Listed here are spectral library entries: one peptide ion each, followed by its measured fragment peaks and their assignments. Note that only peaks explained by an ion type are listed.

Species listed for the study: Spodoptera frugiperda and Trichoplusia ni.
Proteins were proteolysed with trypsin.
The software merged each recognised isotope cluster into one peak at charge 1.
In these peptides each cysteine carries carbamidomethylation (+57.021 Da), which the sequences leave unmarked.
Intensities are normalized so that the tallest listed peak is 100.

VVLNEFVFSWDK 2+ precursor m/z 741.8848
Masse 120.081, Int. 30.2 (immonium F); Masse 129.102, Int. 14.3 (y1-H2O); Masse 130.086, Int. 7.3 (y1-NH3); Masse 147.113, Int. 14.3 (y1); Masse 159.091, Int. 8.7 (immonium W); Masse 171.149, Int. 100.0 (a2); Masse 185.165, Int. 8.7 (int. VL-CO); Masse 199.144, Int. 64.8 (b2); Masse 213.160, Int. 6.4 (int. VL); Masse 216.098, Int. 6.1 (int. NE-CO)
Masse 219.149, Int. 5.2 (int. FV-CO); Masse 228.134, Int. 17.0 (int. LN); Masse 244.093, Int. 11.0 (int. NE); Masse 247.145, Int. 6.5 (int. FV); Masse 262.140, Int. 19.9 (y2); Masse 277.118, Int. 4.9 (int. EF); Masse 357.176, Int. 15.2 (int. LNE); Masse 391.161, Int. 15.6 (int. NEF); Masse 409.245, Int. 4.9 (b4-NH3); Masse 448.219, Int. 18.8 (y3)
Masse 490.231, Int. 8.5 (int. NEFV); Masse 504.244, Int. 5.7 (int. LNEF); Masse 535.251, Int. 25.7 (y4); Masse 682.319, Int. 40.1 (y5); Masse 781.388, Int. 18.9 (y6); Masse 928.455, Int. 20.7 (y7); Masse 1057.498, Int. 12.4 (y8); Masse 1171.541, Int. 20.4 (y9); Masse 1284.625, Int. 16.9 (y10)
Confidence: confident, 99%

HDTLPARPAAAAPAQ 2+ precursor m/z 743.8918
Masse 110.072, Int. 100.0 (immonium H); Masse 130.050, Int. 26.0 (y1-NH3); Masse 147.076, Int. 75.4 (y1); Masse 218.113, Int. 34.9 (y2); Masse 240.134, Int. 17.8 (int. PAA); Masse 253.093, Int. 94.9 (b2); Masse 315.166, Int. 74.6 (y3); Masse 336.130, Int. 11.1 (b3-H2O); Masse 354.141, Int. 25.2 (b3); Masse 449.212, Int. 8.7 (b4-H2O)
Masse 467.221, Int. 9.9 (b4); Masse 1020.559, Int. 86.5 (y11); Masse 1030.544, Int. 10.3 (b10); Masse 1101.584, Int. 31.5 (b11); Masse 1133.651, Int. 8.4 (y12); Masse 1144.622, Int. 80.3 (a12); Masse 1154.599, Int. 9.2 (b12-H2O); Masse 1172.617, Int. 83.3 (b12); Masse 1234.689, Int. 44.2 (y13); Masse 1349.715, Int. 23.8 (y14)
Confidence: confident, 99%